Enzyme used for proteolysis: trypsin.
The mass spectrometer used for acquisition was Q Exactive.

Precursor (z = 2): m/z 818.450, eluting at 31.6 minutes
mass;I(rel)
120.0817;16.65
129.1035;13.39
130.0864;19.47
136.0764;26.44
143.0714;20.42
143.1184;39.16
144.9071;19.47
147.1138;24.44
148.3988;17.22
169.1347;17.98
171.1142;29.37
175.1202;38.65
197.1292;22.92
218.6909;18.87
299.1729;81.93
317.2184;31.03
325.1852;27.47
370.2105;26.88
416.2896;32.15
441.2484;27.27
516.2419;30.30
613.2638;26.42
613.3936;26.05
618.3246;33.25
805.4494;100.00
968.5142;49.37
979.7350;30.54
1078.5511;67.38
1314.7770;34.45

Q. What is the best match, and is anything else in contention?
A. AVQAAVQYPYEVGIK [99%]

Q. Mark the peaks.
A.
ion	m/z
y1-H2O	129.1035
y1-NH3	130.0864
imm Y	136.0764
a2	143.1184
y1	147.1138
b2	171.1142
b3	299.1729
y3	317.2184
b4	370.2105
y4	416.2896
b5	441.2484
y7	805.4494
y8	968.5142

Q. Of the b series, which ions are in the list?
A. b2, b3, b4 and b5.

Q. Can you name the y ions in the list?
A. y1, y3, y4, y7 and y8.

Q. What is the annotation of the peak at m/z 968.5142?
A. m/z 968.5142: y8, the last 8 residues (YPYEVGIK), charge 1+.

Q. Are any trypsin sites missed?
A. No.